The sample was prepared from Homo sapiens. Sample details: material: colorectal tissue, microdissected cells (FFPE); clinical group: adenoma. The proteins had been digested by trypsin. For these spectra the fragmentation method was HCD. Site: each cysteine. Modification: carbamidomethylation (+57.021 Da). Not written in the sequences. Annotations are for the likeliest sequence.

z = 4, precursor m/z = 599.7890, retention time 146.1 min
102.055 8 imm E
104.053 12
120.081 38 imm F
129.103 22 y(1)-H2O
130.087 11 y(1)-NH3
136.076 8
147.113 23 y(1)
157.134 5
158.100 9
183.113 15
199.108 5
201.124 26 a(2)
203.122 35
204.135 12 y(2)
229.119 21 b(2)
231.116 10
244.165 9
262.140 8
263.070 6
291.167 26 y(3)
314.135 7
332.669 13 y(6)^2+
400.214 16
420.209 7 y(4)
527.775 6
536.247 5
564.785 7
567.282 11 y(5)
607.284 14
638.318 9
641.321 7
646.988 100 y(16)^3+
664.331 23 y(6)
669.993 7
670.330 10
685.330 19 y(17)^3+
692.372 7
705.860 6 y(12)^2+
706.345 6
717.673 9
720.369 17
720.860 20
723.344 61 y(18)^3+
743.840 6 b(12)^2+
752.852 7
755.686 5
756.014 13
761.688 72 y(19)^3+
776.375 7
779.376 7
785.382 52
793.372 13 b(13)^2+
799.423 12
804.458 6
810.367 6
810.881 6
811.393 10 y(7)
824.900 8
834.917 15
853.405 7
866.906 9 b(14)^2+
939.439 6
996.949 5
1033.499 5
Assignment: LDNN(deam)WGREERQSVFPFESGK
Conf.: less likely
Alternative assignments: LDN(deam)NWGREERQSVFPFESGK, less likely; LDNNWGREERQ(deam)SVFPFESGK, less likely
Localization is not certain.
Protein's organism: Homo sapiens; Measured neutral mass: 2395.127 Da